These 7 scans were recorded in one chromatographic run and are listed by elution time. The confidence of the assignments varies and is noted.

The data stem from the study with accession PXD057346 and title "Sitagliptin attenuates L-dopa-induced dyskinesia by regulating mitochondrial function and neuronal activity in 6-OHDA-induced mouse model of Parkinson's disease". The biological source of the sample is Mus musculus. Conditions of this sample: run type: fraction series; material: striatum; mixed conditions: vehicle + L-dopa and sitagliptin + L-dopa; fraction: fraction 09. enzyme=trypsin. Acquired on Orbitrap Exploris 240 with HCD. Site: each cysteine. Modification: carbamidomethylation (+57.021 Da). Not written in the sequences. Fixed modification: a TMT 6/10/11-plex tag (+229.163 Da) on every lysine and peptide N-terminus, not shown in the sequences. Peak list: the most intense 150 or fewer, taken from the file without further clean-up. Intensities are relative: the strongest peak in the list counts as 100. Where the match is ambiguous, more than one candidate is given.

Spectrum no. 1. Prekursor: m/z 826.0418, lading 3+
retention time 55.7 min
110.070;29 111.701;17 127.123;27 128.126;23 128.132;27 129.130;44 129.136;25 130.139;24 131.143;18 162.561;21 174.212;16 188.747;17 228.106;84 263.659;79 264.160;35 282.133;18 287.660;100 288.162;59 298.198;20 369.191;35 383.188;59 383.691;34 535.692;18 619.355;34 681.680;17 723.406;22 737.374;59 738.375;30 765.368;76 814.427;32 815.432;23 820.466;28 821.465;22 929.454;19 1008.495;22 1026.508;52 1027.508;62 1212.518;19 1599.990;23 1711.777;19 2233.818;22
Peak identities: -
Best match: not identified

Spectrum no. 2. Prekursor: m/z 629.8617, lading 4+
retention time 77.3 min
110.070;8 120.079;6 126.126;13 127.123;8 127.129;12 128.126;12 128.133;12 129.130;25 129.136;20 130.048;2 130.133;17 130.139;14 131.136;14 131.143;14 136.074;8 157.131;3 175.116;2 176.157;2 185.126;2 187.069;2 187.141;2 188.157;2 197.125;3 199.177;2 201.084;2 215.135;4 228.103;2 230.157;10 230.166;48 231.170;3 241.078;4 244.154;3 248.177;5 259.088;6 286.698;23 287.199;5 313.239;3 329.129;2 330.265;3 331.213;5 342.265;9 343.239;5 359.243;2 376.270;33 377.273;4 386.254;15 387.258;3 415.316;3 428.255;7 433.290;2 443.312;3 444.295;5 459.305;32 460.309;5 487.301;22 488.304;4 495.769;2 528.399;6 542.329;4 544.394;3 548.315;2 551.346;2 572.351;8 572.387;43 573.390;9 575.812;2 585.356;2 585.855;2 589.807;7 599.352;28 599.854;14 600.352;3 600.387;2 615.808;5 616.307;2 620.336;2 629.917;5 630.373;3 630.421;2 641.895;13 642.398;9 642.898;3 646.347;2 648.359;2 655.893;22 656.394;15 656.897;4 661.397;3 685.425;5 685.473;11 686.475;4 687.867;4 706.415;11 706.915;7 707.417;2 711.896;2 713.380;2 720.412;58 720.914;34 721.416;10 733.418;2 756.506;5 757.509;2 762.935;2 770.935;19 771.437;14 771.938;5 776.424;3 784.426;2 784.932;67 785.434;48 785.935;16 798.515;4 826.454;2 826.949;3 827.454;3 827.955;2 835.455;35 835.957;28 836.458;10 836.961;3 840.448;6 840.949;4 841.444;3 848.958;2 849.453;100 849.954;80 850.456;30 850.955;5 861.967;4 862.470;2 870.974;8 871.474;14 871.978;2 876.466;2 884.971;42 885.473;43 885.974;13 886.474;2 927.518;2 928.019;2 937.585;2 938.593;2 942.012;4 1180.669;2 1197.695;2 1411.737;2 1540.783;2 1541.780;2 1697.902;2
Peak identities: -
Best match: none found

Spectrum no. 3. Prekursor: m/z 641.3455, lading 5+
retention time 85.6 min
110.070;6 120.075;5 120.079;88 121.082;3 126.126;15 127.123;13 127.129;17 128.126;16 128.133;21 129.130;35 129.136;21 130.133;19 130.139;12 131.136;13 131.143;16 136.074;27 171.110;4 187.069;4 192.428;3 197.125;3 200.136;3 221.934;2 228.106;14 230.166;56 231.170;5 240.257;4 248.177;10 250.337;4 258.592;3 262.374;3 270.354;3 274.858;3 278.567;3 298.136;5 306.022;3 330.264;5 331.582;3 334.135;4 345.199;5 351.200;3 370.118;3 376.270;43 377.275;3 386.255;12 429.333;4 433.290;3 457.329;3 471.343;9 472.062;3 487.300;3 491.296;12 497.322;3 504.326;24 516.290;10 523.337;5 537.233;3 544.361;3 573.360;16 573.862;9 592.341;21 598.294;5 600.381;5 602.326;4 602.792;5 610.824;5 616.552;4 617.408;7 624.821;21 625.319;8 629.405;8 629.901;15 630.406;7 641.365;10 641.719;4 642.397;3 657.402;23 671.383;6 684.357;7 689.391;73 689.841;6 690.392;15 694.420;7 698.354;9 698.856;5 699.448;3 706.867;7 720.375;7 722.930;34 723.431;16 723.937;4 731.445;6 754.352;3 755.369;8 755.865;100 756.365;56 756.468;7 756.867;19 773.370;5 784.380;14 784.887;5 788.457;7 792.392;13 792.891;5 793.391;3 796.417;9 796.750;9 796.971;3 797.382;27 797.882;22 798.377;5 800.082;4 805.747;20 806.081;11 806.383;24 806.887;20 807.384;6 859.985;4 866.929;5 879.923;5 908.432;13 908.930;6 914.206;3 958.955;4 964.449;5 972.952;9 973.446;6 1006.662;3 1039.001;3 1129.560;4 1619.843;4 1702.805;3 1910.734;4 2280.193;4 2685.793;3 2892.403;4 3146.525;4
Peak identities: -
Best match: unassigned

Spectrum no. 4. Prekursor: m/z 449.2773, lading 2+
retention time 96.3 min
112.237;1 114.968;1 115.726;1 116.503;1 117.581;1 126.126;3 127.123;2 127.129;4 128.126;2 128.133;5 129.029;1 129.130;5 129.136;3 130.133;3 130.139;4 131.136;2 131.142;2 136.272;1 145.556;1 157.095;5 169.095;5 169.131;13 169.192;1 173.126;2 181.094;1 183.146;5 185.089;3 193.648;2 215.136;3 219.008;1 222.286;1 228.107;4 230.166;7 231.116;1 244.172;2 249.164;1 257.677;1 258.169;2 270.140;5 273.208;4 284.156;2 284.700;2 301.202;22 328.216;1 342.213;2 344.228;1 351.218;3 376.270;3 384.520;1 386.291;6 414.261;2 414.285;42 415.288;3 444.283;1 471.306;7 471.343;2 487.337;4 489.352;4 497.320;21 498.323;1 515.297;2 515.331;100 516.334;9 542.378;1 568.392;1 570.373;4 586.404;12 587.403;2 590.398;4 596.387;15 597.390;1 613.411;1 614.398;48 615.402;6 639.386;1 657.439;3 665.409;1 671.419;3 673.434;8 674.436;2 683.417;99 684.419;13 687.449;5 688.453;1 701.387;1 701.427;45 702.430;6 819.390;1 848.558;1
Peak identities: -
Best match: no reliable match

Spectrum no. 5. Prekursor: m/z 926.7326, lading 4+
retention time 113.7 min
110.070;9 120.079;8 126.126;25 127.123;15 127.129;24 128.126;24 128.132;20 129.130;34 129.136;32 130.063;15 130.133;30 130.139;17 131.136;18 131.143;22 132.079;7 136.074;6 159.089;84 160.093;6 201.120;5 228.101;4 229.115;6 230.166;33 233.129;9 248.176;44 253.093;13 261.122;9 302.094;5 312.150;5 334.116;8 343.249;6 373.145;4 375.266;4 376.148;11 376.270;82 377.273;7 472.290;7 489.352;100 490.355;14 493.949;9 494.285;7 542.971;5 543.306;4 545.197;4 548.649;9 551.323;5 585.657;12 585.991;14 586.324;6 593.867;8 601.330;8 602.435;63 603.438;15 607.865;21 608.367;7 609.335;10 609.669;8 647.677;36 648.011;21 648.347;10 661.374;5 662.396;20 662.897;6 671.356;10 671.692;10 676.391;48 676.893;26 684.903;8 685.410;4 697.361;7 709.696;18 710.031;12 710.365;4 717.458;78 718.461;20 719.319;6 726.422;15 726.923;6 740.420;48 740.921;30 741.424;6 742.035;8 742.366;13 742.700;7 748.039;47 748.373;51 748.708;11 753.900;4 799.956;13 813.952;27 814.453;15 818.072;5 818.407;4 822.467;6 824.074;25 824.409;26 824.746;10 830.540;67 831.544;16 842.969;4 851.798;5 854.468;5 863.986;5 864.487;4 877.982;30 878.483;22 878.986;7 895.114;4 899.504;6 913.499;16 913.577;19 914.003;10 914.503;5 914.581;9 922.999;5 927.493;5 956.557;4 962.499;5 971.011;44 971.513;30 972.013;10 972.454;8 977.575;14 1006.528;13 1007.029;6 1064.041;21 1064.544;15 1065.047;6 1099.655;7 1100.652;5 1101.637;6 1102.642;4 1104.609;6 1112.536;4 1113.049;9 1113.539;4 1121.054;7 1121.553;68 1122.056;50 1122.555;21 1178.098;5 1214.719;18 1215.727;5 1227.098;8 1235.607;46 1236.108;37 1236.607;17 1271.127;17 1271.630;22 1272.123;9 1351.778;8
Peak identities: -
Best match: unidentified

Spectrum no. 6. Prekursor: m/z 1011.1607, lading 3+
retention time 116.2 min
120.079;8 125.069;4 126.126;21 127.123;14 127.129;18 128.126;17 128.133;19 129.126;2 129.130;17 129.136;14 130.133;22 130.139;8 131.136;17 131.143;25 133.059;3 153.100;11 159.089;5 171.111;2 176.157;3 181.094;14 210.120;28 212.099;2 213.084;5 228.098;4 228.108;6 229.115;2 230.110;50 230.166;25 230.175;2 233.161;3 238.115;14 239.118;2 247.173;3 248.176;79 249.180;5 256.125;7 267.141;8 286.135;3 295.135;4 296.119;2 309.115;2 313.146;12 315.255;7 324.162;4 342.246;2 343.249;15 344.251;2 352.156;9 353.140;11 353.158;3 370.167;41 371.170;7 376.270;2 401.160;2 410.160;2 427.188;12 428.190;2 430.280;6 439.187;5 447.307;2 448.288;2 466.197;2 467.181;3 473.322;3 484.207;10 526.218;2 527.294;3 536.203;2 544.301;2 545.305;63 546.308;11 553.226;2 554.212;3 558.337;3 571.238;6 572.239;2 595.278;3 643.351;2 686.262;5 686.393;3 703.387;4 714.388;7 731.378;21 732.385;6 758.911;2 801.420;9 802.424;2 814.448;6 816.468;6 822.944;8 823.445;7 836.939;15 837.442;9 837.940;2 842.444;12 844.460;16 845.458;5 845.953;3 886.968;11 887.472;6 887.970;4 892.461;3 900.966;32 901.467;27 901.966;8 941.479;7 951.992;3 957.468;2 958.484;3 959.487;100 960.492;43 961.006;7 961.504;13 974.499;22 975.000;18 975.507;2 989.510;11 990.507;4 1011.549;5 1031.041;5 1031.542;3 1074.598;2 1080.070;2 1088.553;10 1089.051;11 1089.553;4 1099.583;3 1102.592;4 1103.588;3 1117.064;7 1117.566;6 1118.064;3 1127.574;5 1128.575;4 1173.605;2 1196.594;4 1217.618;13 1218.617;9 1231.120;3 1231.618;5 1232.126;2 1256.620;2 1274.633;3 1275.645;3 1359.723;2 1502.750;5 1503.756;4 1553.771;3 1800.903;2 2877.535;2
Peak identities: -
Best match: no peptide assigned

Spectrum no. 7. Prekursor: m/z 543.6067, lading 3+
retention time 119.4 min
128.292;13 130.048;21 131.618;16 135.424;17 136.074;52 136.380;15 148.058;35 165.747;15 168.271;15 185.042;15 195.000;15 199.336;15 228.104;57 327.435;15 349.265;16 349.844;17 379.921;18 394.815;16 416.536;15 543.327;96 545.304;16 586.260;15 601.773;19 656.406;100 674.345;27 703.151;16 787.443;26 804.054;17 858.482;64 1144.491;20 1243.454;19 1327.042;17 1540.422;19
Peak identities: -
Best match: unidentified